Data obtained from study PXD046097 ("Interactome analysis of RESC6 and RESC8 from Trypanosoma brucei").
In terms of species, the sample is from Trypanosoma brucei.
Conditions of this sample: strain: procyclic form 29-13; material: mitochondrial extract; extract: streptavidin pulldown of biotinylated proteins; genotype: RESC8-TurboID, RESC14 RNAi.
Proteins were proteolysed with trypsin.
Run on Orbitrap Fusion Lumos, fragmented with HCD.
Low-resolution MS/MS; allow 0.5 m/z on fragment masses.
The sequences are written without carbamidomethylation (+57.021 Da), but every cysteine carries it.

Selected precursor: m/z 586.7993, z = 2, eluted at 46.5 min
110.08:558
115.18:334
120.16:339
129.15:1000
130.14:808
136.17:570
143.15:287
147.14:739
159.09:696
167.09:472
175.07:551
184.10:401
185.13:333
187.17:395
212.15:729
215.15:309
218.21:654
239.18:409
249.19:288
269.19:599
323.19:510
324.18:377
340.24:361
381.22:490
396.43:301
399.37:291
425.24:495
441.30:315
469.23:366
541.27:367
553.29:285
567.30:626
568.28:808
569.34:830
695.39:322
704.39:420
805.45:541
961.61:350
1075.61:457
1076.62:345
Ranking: {"PNGVTHWYAK": 0.99}
Chemical formula: C55H77N15O14
Bond coverage: 9 of 9
Protein: Acetyl-CoA carboxylase, putative (Tb08.10K10.720, Q57YR7)
Organism: Trypanosoma brucei
Neutral mass: 1171.584 Da
Interpreted peaks:
ion	m/z
y1	147.14
y2	218.21
y3	381.22
y4	567.30
y5	704.39
y6	805.45
y8	961.61
y9	1075.61
b2	212.15
b3	269.19
b5	469.23
y1-H2O	129.15
a2	184.10
a4	340.24
H immonium	110.08
Y immonium	136.17
W immonium	159.09
y9 isotope	1076.62